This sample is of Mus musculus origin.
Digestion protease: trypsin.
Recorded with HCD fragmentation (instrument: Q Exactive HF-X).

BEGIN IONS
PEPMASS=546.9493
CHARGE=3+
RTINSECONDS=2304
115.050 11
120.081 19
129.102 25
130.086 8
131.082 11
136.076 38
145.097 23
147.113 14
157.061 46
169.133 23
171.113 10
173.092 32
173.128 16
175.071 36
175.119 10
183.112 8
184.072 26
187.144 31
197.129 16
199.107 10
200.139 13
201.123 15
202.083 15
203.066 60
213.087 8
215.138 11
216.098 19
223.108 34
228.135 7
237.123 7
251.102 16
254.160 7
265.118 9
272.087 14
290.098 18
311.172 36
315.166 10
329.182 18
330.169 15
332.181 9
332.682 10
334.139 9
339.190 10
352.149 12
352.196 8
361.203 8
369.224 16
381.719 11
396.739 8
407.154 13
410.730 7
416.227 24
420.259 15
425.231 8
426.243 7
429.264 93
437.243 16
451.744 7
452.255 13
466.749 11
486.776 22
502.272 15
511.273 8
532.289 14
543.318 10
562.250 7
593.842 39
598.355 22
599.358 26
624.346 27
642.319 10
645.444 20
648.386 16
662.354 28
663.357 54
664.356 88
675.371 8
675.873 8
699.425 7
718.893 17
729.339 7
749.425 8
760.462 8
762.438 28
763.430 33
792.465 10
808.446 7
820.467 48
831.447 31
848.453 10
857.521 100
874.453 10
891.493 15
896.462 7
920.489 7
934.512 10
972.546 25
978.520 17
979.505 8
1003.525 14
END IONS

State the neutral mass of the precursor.
From (m/z − 1.00728) × 3 we get 1637.826 Da.

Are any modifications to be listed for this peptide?
Modifications to report: none.

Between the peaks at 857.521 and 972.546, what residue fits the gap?
Measured gap 115.025 versus residue mass 115.027: a match to aspartate (D).

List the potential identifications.
SDSYTLDPDTLRKK
Posterior probability: 99%
Could also be: none

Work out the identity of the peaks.
147.113 → y1+
645.444 → y5+
760.462 → y6+
857.521 → y7+
429.264 → y7++
972.546 → y8+
486.776 → y8++
543.318 → y9++
593.842 → y10++
675.371 → y11++
718.893 → y12++
203.066 → b2+
290.098 → b3+
129.102 → y1-H2O+
130.086 → y1-NH3+
420.259 → y7-H2O++
272.087 → b3-H2O+
175.071 → a2+
334.139 → internal SYT-H2O
352.149 → internal SYT
136.076 → immonium Y
675.873 → y11++ isotope

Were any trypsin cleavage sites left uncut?
The missed-cleavage count is 2, with no cut after R12 and K13.

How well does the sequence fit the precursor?
We calculate m/z 546.9493, so the error is 0.0 ppm.

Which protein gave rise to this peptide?
E3 ubiquitin-protein ligase MYCBP2 (Mycbp2, Q7TPH6), residues 2943 to 2956.

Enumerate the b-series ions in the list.
b2 and b3.